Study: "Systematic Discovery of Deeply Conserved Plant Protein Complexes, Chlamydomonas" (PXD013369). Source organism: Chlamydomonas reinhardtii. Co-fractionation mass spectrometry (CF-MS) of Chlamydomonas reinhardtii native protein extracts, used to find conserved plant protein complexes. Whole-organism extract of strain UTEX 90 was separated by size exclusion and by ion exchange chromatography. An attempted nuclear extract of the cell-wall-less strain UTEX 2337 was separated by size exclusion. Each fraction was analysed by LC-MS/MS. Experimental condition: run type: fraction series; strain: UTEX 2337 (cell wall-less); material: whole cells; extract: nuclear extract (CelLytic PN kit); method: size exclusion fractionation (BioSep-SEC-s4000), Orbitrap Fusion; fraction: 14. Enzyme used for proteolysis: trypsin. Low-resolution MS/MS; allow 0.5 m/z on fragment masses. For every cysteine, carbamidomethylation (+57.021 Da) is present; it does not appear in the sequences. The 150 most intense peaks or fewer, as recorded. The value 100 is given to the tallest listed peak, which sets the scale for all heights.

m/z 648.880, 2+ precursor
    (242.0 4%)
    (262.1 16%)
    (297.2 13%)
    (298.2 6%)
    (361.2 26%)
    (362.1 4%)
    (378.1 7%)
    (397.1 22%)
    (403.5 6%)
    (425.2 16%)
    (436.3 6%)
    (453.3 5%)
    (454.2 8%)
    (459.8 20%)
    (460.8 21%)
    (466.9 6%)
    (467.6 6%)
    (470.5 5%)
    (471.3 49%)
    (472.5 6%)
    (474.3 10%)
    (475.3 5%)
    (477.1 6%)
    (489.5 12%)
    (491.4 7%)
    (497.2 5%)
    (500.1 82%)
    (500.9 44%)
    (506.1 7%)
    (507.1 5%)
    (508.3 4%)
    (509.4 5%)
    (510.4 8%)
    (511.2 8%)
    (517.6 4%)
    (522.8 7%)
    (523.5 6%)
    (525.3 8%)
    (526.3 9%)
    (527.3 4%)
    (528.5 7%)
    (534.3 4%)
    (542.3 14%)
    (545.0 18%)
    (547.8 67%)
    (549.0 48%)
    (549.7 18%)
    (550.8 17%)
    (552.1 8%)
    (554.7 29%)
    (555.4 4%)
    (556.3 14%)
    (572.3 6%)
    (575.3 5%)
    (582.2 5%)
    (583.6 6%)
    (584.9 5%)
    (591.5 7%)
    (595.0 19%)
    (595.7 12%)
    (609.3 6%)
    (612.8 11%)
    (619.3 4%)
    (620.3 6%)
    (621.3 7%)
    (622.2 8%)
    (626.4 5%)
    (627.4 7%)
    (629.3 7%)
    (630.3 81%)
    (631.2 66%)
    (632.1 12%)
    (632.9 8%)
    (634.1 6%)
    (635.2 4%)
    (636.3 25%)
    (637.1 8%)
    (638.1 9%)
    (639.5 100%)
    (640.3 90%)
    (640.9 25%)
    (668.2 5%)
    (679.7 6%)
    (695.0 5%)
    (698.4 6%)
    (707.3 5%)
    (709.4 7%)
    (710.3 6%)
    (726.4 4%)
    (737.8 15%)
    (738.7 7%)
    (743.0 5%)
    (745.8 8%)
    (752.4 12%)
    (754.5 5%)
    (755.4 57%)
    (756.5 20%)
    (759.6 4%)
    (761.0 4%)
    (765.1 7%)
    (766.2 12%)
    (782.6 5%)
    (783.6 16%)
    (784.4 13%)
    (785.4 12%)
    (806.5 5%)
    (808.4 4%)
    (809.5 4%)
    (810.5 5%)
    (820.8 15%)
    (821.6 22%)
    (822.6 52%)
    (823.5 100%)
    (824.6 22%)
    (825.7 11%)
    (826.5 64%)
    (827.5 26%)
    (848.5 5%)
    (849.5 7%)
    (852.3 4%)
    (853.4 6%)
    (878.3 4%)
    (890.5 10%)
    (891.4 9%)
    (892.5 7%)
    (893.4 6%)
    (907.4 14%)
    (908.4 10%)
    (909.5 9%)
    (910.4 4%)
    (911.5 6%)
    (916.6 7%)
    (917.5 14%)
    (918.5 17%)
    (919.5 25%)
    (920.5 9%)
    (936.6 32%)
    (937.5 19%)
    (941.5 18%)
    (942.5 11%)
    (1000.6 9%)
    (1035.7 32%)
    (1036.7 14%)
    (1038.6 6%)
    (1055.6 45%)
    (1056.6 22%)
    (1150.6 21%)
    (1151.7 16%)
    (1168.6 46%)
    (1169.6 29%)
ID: KLNDAPLAIVDK, probability 0.99
Mods: none; Calculated mass: 1295.7449 Da; Bond coverage: 10 of 11; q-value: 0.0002; From protein: ribose-phosphate diphosphokinase (CHLRE_08g378850v5, A0A2K3DHX3)
Assignments: y2 at 262.1; y3 at 361.2; y3 M+1 at 362.1; b4-H2O at 453.3; b4-NH3 at 454.2; b4 at 471.3; y4 at 474.3; b5-NH3 at 525.3; b5 at 542.3; b6-H2O at 621.3; b7 at 752.4; y7 at 755.4; y7 M+1 at 756.5; b8-NH3 at 806.5; y8-NH3 at 809.5; b8 at 823.5; b8 M+1 at 824.6; y8 at 826.5; y8 M+1 at 827.5; b9-H2O at 918.5; b9-NH3 at 919.5; b9-NH3 M+1 at 920.5; b9 at 936.6; b9 M+1 at 937.5; y9 at 941.5; y9 M+1 at 942.5; b10 at 1035.7; b10 M+1 at 1036.7; y10 at 1055.6; y10 M+1 at 1056.6; b11 at 1150.6; b11 M+1 at 1151.7; y11 at 1168.6; y11 M+1 at 1169.6